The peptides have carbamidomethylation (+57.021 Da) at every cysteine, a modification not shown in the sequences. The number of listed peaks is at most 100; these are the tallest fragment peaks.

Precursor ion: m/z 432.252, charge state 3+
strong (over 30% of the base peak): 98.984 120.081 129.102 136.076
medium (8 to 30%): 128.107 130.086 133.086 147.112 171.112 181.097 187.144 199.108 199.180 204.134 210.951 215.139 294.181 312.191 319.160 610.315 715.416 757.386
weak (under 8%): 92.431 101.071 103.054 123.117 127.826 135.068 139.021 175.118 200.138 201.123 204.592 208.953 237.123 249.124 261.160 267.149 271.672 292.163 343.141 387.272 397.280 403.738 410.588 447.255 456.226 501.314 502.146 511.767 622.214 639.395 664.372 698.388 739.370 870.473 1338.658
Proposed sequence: IPTLIFYKN[Deamidated]GK
Confidence: 99%
Runners-up: none close
Modifications: deamidation on N9; Molecular formula: C63H99N13O16; Monoisotopic mass: 1293.7333 Da; Explained intensity: 52%; Backbone bonds with an ion: 8 of 10; Stretches of unproven order: I1-T3
Explained peaks: {"y1": 147.112, "y2": 204.134, "y3": 319.160, "y4": 447.255, "y5": 610.315, "y6": 757.386, "y7": 870.473, "b3": 312.191, "y1-H2O": 129.102, "y1-NH3": 130.086, "b3-H2O": 294.181, "F immonium": 120.081, "Y immonium": 136.076}

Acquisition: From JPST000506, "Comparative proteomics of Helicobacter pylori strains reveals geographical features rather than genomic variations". Recorded for this sample: organism: Helicobacter pylori. Protein cleavage by trypsin.